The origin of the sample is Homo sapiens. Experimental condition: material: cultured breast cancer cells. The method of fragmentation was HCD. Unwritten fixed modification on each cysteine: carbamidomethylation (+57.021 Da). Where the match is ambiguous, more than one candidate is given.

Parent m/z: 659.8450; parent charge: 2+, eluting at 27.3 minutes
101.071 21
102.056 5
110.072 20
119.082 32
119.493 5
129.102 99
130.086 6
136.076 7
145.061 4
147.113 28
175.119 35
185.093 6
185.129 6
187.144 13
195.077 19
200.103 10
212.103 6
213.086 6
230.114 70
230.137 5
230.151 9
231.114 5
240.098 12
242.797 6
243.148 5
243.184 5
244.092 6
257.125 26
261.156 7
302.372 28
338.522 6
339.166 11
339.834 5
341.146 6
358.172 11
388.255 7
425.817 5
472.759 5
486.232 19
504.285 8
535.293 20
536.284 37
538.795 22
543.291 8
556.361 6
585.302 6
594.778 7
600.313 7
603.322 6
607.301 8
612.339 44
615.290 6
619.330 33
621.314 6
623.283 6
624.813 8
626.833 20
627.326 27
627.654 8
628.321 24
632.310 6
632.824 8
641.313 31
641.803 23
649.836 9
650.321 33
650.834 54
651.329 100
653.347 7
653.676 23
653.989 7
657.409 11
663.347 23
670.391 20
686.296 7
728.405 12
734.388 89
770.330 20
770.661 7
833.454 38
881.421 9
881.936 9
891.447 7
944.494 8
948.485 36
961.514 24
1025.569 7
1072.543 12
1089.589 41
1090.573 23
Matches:
- TQQQVAQM[+15.9949]QLK, 99%
Mods: oxidation on M8; Elemental formula: C54H95N17O19S; Calculated mass: 1317.6711 Da; Precursor mass error: +3.3 ppm; Intensity explained: 45%; Source protein: Spermidine synthase (SRM, P19623); Organism: Homo sapiens; Precursor neutral mass: 1317.675 Da; Stretches of unproven order: T1-Q2, Q9-L10
Labelled peaks: 101.07: immonium Q, 129.10: y1-H2O+, 130.09: y1-NH3+, 147.11: y1+, 212.10: b2-H2O+, 213.09: b2-NH3+, 230.11: b2+, 341.15: b3-NH3+, 358.17: b3+, 388.26: y3+, 486.23: b4+, 535.29: y4+, 585.30: b5+, 650.83: precursor-H2O++, 651.33: precursor-NH3++, 663.35: y5+, 670.39: y6-CH4SO+, 734.39: y6+, 833.45: y7+, 944.49: y8-NH3+, 961.51: y8+, 1025.57: y9-CH4SO+, 1072.54: y9-NH3+, 1089.59: y9+